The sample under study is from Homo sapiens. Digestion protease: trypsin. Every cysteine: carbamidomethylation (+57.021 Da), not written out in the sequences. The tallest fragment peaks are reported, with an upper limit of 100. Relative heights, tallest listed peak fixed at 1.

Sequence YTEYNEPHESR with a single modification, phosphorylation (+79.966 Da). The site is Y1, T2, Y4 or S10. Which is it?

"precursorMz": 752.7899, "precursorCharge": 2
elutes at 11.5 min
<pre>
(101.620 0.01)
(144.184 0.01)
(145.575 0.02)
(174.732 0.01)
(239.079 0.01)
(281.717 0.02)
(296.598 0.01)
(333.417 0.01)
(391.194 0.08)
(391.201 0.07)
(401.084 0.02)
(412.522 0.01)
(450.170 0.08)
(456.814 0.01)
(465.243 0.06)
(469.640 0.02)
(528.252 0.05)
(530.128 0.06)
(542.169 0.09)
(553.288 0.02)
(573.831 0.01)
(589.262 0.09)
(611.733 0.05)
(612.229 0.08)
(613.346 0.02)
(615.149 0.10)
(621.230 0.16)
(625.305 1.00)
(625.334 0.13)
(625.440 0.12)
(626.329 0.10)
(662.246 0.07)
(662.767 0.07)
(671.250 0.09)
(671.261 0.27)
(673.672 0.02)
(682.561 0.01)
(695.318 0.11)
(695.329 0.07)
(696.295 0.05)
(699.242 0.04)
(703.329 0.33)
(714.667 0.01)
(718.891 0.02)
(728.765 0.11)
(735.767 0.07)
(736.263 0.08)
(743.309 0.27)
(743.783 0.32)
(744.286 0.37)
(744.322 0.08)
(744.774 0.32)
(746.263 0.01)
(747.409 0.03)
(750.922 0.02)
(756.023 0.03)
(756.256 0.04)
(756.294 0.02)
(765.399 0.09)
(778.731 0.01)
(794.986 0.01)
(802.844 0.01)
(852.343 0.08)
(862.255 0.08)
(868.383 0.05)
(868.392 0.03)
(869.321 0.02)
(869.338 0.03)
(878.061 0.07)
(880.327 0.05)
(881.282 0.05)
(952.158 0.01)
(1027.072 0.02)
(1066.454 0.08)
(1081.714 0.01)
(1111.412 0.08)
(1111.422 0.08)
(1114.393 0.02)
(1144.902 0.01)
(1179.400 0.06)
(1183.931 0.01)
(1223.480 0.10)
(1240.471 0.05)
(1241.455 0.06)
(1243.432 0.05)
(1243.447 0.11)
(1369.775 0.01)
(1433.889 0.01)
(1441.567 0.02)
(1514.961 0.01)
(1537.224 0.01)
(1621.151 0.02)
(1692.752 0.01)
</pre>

The modification is on Y4: YTEY[+79.9663]NEPHESR. There is a fit between y(8) at 1111.422 and y(9) at 1240.471 and Y4, and none between y(8) at 1111.422 and y(9) at 1240.471 and T2. The signal assigned to y(10)²⁺ at 671.261, y(8) at 1111.422 and y(9) at 1240.471 is compatible with Y4 and not with Y1. ion(s): y(3) at 391.194, y(4) at 528.252 and y(5) at 625.305 | fits: Y4 | does not fit: S10.

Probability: 99%
Ion assignments: y(5) at 625.305, p-NH3²⁺ at 744.286, p-H2O²⁺ at 743.783, y(10)²⁺ at 671.261, y(9)-NH3²⁺ at 612.229, y(8) at 1111.422, y(3) at 391.194, y(4) at 528.252, y(9)-H2O²⁺ at 611.733, y(9) at 1240.471, b(9) at 1243.432, y(7) at 868.392, b(8) at 1114.393